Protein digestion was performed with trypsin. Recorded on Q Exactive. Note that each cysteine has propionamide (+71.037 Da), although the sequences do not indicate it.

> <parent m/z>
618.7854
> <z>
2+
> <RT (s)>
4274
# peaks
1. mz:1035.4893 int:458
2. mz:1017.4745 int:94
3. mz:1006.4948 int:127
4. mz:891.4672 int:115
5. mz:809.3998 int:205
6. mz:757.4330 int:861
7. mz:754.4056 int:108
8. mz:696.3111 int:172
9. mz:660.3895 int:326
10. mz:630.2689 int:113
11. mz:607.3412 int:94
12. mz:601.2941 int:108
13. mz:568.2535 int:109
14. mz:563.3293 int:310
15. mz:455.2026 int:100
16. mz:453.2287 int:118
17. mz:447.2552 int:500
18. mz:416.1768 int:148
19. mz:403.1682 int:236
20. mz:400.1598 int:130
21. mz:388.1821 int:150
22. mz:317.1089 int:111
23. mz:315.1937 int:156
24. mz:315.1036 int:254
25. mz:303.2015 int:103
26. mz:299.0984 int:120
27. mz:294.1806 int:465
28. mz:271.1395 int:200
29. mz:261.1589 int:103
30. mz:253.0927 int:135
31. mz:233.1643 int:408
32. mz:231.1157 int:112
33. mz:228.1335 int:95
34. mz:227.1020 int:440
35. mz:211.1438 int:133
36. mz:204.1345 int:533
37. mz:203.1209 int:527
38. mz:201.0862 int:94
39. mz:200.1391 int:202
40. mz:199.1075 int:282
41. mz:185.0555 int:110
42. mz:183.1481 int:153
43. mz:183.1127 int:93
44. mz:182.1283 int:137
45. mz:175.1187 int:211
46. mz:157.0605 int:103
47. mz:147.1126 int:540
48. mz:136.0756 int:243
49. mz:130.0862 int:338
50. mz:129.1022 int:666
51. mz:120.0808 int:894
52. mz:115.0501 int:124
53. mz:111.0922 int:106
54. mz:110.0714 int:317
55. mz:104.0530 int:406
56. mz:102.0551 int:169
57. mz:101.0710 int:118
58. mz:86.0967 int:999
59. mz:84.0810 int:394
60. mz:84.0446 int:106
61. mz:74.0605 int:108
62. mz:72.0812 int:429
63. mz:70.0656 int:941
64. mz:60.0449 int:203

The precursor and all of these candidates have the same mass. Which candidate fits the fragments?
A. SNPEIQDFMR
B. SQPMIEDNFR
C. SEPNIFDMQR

The answer is A, SNPEIQDFMR. Totals of matched b and y ions: 6 for A, 1 for B and 3 for C.

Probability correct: 0.99
Fragment annotation: y1 = 175.1187, y3 = 453.2287, y4 = 568.2535, y5 = 696.3111, y6 = 809.3998, y8 = 1035.4893, y8-H2O = 1017.4745, b2-NH3 = 185.0555, a1 = 60.0449, a3 = 271.1395, imm. P = 70.0656, imm. E-H2O = 84.0446, imm. L/I = 86.0967, imm. Q = 101.0710, imm. E = 102.0551, imm. M = 104.0530, imm. F = 120.0808